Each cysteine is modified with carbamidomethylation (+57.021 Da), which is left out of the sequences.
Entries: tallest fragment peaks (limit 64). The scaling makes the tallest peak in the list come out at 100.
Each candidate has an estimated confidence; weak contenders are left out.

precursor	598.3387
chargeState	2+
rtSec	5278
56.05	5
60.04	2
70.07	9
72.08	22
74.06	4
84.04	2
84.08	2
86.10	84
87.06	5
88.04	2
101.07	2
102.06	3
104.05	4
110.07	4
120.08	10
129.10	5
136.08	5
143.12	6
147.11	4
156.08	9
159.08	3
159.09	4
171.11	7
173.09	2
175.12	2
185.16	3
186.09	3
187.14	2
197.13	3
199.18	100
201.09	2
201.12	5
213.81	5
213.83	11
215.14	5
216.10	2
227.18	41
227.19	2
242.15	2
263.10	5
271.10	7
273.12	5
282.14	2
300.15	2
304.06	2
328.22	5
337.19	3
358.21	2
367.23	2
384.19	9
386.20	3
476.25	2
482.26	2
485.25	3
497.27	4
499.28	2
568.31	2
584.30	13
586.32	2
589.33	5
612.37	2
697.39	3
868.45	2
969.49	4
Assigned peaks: 156.08 = y1+ +H, 271.10 = y2+ +D, 384.19 = y3+ +I, 497.27 = y4+ +I, 584.30 = y5+ +S, 697.39 = y6+ +L, 868.45 = y8+ +GN, 969.49 = y9+ +T, 485.25 = y9++, 227.18 = b2+ +LI, 328.22 = b3+ +T, 499.28 = b5+ +GN, 612.37 = b6+ +L, 476.25 = y9-H2O++, 367.23 = b4-H2O+, 482.26 = b5-NH3+, 199.18 = a2+, 589.33 = prec-H2O++, 159.08 = internal TG, 187.14 = internal IT-CO, 197.13 = internal IT-H2O, 201.12 = internal LS, 215.14 = internal IT, 273.12 = internal TGN, 386.20 = internal ITGN, 60.04 = imm(S), 74.06 = imm(T), 86.10 = imm(L/I), 87.06 = imm(N), 88.04 = imm(D), 110.07 = imm(H)
Sequences that fit:
1. LITGNLSIIDH, probability 99%
Modified residues: none
Elemental formula: C53H90N14O17
Monoisotopic mass: 1194.6608 Da
Precursor error: +1.7 ppm
Matched intensity: 70%
Bond coverage: 8 of 10
From protein: UTP--glucose-1-phosphate uridylyltransferase (CNAG_02748, J9VMZ2)
Residues: 493-503
Taxon: Cryptococcus neoformans
Precursor neutral mass: 1194.663 Da
Order taken from the database: G4-N5

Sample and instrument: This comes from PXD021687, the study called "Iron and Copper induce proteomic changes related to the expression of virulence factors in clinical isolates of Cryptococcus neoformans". Source organism: Cryptococcus neoformans VNI. The sample: strain: clinical isolate 2807 (VNI); material: cytoplasmic protein extract of yeast cells; medium: minimal medium. enzyme=trypsin. Tandem mass spectra were obtained on Q Exactive HF.